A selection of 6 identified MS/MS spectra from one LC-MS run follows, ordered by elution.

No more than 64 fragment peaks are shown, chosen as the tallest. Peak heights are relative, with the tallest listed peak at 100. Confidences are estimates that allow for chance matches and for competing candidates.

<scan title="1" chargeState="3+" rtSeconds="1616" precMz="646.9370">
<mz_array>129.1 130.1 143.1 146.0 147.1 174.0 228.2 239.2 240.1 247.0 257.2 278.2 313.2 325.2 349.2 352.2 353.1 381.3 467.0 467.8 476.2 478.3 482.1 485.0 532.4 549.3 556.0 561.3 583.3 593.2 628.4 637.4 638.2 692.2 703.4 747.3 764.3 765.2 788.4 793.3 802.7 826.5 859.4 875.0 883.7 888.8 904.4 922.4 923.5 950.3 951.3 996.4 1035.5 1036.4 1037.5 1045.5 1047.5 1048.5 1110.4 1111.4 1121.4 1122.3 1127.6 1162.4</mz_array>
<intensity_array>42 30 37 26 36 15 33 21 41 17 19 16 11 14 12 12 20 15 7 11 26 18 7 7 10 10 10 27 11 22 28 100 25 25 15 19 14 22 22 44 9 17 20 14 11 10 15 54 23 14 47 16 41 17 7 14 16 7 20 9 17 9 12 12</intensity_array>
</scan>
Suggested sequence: [Acetyl]-MNGTMDHPDHPDSDSIK
Certainty: 0.99
Mods: acetylation on the N-terminus
Elemental formula: C78H119N23O31S2
Calculated mass: 1937.7884 Da
Order taken from the database: G3-T4, M5-D6, P8-H10, P11-D12, S13-I16
Matched peaks: y1-H2O at 129.1 | a1 at 146.0 | y1 at 147.1 | b1 at 174.0 | y7²⁺ at 381.3 | y5 at 549.3 | y10²⁺ at 556.0 | b6 at 692.2 | y13²⁺ at 747.3 | y15²⁺ at 826.5 | y16²⁺ at 883.7 | y10 at 1110.4 | y10 iso1 at 1111.4

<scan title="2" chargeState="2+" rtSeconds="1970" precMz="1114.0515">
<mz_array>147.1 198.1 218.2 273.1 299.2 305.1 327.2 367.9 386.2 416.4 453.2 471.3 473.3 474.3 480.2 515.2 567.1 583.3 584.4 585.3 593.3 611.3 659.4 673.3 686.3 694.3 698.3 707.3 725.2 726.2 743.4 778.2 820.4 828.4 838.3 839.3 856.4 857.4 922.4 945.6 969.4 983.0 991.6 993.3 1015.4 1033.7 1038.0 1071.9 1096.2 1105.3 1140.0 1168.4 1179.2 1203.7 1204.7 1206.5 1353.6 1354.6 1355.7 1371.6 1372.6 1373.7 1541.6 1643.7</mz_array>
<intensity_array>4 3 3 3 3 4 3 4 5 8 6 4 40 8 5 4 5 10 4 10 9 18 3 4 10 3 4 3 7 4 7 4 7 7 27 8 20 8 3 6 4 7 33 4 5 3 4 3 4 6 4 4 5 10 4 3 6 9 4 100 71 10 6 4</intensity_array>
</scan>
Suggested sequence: TGSPGAGGTGIPAGNSTGNSLPASAK
Certainty: 0.99
Mods: none
Elemental formula: C91H151N29O36
Calculated mass: 2226.0877 Da
Source protein: Dynein light intermediate chain (dync1li1.L, Q7ZXE7)
Protein's organism: Xenopus laevis
Order taken from the database: T1-S3, P4-A6, P12-A13, G14-S16, T17-N19, S20-L21, P22-A23, S24-A25
Matched peaks: y1 at 147.1 | y3 at 305.1 | b6-H2O at 453.2 | b6 at 471.3 | y5 at 473.3 | y5 iso1 at 474.3 | b8-H2O at 567.1 | b8 at 585.3 | y13-H2O²⁺ at 593.3 | y7 at 673.3 | b9 at 686.3 | b10-H2O at 725.2 | b10-H2O iso1 at 726.2 | b10 at 743.4 | a11 at 828.4 | b11-H2O at 838.3 | b11-H2O iso1 at 839.3 | b11 at 856.4 | b11 iso1 at 857.4 | y10 at 945.6 | y23²⁺ at 991.6 | y13 at 1203.7 | y13 iso1 at 1204.7 | y15-NH3 at 1354.6 | y15 at 1371.6 | y15 iso1 at 1372.6

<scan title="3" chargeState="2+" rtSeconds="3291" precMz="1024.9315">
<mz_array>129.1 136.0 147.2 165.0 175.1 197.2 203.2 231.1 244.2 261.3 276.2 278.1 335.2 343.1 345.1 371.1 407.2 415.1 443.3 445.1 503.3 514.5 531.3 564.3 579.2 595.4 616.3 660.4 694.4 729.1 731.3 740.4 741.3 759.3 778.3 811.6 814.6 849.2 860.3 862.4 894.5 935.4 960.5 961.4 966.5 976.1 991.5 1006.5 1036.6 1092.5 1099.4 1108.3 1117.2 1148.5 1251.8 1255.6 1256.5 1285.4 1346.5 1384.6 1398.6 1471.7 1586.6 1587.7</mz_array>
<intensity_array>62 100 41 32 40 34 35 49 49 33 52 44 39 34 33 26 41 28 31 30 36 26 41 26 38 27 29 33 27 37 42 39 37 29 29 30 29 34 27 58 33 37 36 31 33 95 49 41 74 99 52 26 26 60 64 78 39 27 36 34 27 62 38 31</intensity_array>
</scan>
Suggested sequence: YNGQDSEYTEMAENLER
Certainty: 0.99
Mods: none
Elemental formula: C84H125N23O35S
Calculated mass: 2047.8429 Da
Order taken from the database: Y1-N2, N14-E16
Matched peaks: y1 at 175.1 | b2 at 278.1 | b3 at 335.2 | b4-H2O at 445.1 | y4 at 531.3 | y5 at 660.4 | y6 at 731.3 | y7 at 862.4 | y8 at 991.5 | y9 at 1092.5 | y10 at 1255.6 | y10 iso1 at 1256.5 | y11 at 1384.6 | y12 at 1471.7 | y13 at 1586.6 | y13 iso1 at 1587.7

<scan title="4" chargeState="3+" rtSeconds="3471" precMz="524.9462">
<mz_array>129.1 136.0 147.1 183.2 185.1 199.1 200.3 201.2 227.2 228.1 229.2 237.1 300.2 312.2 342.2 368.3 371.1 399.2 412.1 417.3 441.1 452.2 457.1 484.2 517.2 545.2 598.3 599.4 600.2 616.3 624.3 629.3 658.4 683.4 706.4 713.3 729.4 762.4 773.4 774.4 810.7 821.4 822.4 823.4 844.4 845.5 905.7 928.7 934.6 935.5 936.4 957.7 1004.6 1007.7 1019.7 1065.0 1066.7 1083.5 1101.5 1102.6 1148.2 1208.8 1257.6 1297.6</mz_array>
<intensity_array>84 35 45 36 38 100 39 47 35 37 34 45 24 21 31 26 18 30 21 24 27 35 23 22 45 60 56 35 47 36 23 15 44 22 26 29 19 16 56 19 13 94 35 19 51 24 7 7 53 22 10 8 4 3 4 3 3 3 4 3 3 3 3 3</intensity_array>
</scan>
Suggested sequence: QVTESALADLNNIGK
Certainty: 0.99
Mods: none
Elemental formula: C66H113N19O25
Calculated mass: 1571.8155 Da
Source protein: Cytosol aminopeptidase (lap3.L, A0A974I2Y8)
Protein's organism: Xenopus laevis
Order taken from the database: Q1-V2, T3-A6, L10-N12, I13-G14
Matched peaks: y1-H2O at 129.1 | y1 at 147.1 | b2 at 228.1 | y3-NH3 at 300.2 | b3-NH3 at 312.2 | b4-NH3 at 441.1 | b5 or y5 at 545.2 | b6-H2O at 598.3 | b6 at 616.3 | b12²⁺ at 629.3 | y6 at 658.4 | b7 at 729.4 | y7 at 773.4 | y7 iso1 at 774.4 | y8 at 844.4 | y8 iso1 at 845.5 | y9 at 957.7

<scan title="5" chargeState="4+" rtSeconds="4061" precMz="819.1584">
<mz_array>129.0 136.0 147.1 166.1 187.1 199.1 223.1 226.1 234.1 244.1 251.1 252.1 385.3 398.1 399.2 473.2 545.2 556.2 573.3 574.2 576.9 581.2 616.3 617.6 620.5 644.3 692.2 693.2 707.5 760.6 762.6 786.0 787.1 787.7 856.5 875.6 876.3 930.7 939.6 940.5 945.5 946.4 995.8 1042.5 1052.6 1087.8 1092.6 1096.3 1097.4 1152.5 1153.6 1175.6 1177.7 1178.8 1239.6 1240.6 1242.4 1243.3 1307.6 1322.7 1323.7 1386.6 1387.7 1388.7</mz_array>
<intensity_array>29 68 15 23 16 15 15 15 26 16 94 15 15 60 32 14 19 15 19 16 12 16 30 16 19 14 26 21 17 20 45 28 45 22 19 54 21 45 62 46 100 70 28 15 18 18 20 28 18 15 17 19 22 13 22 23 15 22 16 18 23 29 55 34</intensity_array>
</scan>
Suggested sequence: IGITNYEEYSLIQETMEEKKEEPTGTLK
Certainty: 0.90
Mods: none
Elemental formula: C143H229N33O52S
Calculated mass: 3272.6010 Da
Order taken from the database: I1-T4, N5-E7, E14-T15, M16-E22, P23-L27
Matched peaks: y1-H2O at 129.0 | immonium Y at 136.0 | y1 at 147.1 | b4 at 385.3 | y6 at 616.3 | b6-H2O at 644.3 | y13²⁺ at 760.6 | y15²⁺ at 875.6 | y16²⁺ at 939.6 | y18²⁺ at 1052.6 | y19²⁺ at 1096.3 | b10-H2O at 1152.5 | b10-NH3 at 1153.6 | y20²⁺ at 1177.7 | y21²⁺ at 1242.4

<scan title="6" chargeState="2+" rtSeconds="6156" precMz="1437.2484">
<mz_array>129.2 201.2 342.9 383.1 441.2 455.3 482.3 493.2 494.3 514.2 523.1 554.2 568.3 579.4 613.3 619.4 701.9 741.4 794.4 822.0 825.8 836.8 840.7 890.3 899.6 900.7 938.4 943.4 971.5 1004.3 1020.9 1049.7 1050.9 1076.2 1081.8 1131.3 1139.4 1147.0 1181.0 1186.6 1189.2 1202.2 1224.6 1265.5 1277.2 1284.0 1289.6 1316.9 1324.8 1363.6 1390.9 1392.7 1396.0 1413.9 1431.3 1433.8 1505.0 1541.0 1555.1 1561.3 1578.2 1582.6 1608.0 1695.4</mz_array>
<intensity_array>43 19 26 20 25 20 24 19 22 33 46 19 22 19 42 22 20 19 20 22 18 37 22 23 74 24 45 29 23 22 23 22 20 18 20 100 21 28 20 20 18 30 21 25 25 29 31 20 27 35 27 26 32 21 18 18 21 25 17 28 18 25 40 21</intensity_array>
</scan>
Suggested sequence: LEAEAVPEVSEKYEITSVPTFLFFK
Certainty: 0.90
Mods: none
Elemental formula: C136H205N27O41
Calculated mass: 2872.4786 Da
Order taken from the database: L1-A5, P7-V9, S10-I15, T16-V18, P19-F21, F23-K25
Matched peaks: y1-H2O at 129.2 | y3 at 441.2 | b5 at 514.2 | y4 at 554.2 | b6 at 613.3 | y7 at 899.6 | y7 iso1 at 900.7 | b9 at 938.4 | y19²⁺ at 1131.3 | y20²⁺ at 1181.0 | y10 at 1186.6 | b12-NH3 at 1265.5

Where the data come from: Sample origin: Xenopus laevis. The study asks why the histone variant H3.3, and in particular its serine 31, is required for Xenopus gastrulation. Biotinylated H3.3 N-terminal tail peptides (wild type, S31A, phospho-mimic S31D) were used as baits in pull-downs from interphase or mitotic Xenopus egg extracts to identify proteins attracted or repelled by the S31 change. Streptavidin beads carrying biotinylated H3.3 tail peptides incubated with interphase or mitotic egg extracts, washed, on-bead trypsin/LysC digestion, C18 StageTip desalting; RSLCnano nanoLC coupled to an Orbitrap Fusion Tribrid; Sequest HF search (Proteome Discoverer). Sample details: material: egg extract; extract: biotinylated H3.3 N-terminal tail peptide pull-down, streptavidin beads. Protein digestion was performed with trypsin. These are HCD spectra. Low-resolution MS/MS; allow 0.5 m/z on fragment masses.